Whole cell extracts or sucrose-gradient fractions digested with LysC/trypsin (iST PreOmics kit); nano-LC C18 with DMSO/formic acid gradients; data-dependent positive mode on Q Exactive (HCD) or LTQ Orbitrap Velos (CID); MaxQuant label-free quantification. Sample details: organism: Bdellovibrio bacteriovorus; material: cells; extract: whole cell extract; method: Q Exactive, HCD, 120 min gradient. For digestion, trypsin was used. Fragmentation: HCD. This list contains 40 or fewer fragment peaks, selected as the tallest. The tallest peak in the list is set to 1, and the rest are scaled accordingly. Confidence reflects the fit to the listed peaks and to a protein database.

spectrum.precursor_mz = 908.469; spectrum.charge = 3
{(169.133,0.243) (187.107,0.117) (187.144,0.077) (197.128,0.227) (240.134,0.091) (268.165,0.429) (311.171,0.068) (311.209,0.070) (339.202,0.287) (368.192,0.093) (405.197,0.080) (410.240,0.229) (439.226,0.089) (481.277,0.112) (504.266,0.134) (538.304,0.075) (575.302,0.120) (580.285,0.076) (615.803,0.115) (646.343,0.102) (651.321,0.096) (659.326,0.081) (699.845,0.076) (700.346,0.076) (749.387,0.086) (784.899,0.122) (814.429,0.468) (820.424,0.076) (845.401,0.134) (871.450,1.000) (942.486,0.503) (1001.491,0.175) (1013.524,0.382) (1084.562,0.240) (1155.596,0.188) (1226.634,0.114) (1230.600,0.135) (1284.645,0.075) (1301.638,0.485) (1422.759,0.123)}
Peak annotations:
ion	m/z
y3	405.197
y4	504.266
y5	575.302
y6	646.343
y8	814.429
y9	871.450
y10	942.486
y11	1013.524
y12	1084.562
y13	1155.596
y14	1226.634
y16	1422.759
b5	659.326
b6	845.401
b8	1001.491
b10++	580.285
b11	1230.600
b11++	615.803
b12	1301.638
b12++	651.321
b13++	699.845
b14++	749.387
b15++	784.899
b16++	820.424
y7-NH3	700.346
b2-H2O	197.128
a2	187.144
int(VS)	187.107
int(AAP)	240.134
int(APV)	268.165
int(AAAP)	311.171
int(AAPV)	339.202
int(PVAAA)	410.240
int(PVAAAA)	481.277
Top candidate: TLEEK(+58.01)WGVSAAAPVAAAAAGPAAAVEEK
Probability correct: 0.70
Could also be: none